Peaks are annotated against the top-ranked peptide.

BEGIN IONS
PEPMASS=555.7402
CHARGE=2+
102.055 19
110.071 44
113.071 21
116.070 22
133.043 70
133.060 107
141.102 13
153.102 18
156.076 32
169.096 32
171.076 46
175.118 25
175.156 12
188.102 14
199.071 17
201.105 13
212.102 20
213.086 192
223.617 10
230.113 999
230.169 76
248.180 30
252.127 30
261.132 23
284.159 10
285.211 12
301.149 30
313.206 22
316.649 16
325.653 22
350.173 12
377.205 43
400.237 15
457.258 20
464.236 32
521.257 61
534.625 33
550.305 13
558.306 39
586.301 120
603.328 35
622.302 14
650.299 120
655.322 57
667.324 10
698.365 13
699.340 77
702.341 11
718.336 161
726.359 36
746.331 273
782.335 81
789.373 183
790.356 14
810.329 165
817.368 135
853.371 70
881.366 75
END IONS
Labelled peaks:
- 133.06: y1 +N
- 230.11: y2 +P
- 301.15: y3 +A
- 377.21: b1 +(+229.16)-M(+15.99)
- 464.24: b2 +S
- 521.26: b3 +G
- 650.30: b4 +E
- 810.33: b5 +C(+57.02)
- 881.37: b6 +A
- 212.10: y2-H2O
- 213.09: y2-NH3
- 400.24: b2-CH4SO
- 457.26: b3-CH4SO
- 586.30: b4-CH4SO
- 746.33: b5-CH4SO
- 817.37: b6-CH4SO
- 622.30: a4
- 782.34: a5
- 853.37: a6
- 141.10: internal AP-CO
- 169.10: internal AP
- 102.06: immonium E
- 133.04: immonium C(cam)
- 230.17: cleaved tag
Suggested sequence: (+229.16)-M(+15.99)SGEC(+57.02)APN
Assignment confidence: 0.99
PTMs: a TMT 6/10/11-plex tag on the N-terminus, oxidation on M1 and carbamidomethylation on C5
Elemental formula: C40[13C]4H72N11[15N]O17S2
Calculated monoisotopic mass: 1109.4684 Da
Cleavages seen: 7 of 7
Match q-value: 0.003
Protein match: Keratin, type II cytoskeletal 1 (KRT1, P04264)
Position in protein: 493-500
Taxon: Homo sapiens
Cleavage: one end was not made by the enzyme
Residues whose order the peaks leave open: none

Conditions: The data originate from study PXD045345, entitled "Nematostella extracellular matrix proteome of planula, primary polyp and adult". Material from Nematostella vectensis was analysed. The sample: material: decellularized mesoglea (extracellular matrix). Digested with trypsin. The instrument used was Q Exactive.